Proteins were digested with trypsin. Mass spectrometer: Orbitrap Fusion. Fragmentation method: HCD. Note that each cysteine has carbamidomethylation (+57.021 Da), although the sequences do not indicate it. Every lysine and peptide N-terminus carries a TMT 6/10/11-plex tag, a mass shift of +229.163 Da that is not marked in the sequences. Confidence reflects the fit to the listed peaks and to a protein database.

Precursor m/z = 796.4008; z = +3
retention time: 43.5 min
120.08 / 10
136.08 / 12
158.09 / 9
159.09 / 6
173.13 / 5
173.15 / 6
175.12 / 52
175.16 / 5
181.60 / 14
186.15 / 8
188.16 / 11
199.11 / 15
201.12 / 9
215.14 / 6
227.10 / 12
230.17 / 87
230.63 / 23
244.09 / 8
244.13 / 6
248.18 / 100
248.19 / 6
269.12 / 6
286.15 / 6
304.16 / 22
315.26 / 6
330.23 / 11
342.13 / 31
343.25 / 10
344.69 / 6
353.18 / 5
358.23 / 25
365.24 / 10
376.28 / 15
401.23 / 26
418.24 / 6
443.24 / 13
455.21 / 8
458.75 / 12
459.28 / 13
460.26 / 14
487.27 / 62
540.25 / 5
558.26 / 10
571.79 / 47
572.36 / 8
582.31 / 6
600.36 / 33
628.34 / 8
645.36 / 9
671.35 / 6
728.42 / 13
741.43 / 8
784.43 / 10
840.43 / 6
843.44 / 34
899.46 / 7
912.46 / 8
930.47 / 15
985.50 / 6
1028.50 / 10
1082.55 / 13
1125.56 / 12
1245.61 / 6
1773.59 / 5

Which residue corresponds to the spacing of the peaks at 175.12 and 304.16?
The gap equals 129.04 and corresponds to glutamate (E), which has a residue mass of 129.04.

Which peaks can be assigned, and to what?
mz,ion
158.09,y1-NH3
173.13,int. SL-CO
175.12,y1
199.11,int. PE-CO
201.12,int. SL
227.10,int. PE
230.17,whole tag
230.63,y3²⁺
244.09,int. QD
286.15,y2-H2O
304.16,y2
330.23,a1
342.13,int. DPE
344.69,y5²⁺
358.23,b1
401.23,y6²⁺
443.24,y3-NH3
455.21,int. PEDI
458.75,y7²⁺
459.28,a2
460.26,y3
487.27,b2
558.26,y4-NH3
571.79,y9²⁺
572.36,a3
600.36,b3
671.35,y5-NH3
728.42,b4
784.43,y6-NH3
843.44,b5
899.46,y7-NH3
912.46,b6-H2O
930.47,b6
1028.50,y8-NH3
1125.56,y9-NH3
1245.61,b9

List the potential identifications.
QELQDSLSDPEDILDRER, very strong, 99%

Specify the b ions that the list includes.
b1, b2, b3, b4, b5, b6 and b9.

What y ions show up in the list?
y1, y2, y3, y5, y6, y7 and y9.